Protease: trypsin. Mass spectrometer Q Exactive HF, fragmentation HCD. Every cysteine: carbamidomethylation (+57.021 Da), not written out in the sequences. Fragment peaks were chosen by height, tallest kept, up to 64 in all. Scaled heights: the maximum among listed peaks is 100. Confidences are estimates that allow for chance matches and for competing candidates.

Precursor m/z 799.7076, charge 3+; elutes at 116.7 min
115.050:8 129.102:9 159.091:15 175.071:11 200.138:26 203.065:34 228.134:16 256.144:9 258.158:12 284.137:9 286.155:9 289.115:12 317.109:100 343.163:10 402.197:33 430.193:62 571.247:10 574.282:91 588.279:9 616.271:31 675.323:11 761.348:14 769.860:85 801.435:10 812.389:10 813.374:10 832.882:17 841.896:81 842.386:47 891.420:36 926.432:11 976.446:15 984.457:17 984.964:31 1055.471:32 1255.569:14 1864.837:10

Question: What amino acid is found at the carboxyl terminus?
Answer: Lysine [K].

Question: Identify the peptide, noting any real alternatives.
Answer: SDNLWVGSPWSIENHTPENSK
Probability: 99%

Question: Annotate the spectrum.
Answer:
mz,ion
129.102,y1-H2O
159.091,immonium W
175.071,a2
200.138,internal-NL-CO
203.065,b2
228.134,internal-NL
256.144,internal-PW-CO
258.158,internal-WV-CO
284.137,internal-PW
286.155,internal-WV
289.115,a3
317.109,b3
343.163,internal-DNL
402.197,a4
430.193,b4
574.282,y5
588.279,a5
616.271,b5
675.323,y6
761.348,y13-NH3(2+)
769.860,y13(2+)
812.389,y7
813.374,y14(2+)
832.882,y15-H2O(2+)
841.896,y15(2+)
891.420,y16(2+)
926.432,y8
984.457,y17(2+)
984.964,y17(2+) M+1
1055.471,y9
1255.569,y11

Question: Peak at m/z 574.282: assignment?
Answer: You are looking at y5 at m/z 574.282, which corresponds to the last 5 residues (PENSK), charge 1+.

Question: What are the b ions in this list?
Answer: b2, b3, b4 and b5.

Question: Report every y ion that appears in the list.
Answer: y5, y6, y7, y8, y9, y11, y13, y14, y15, y16 and y17.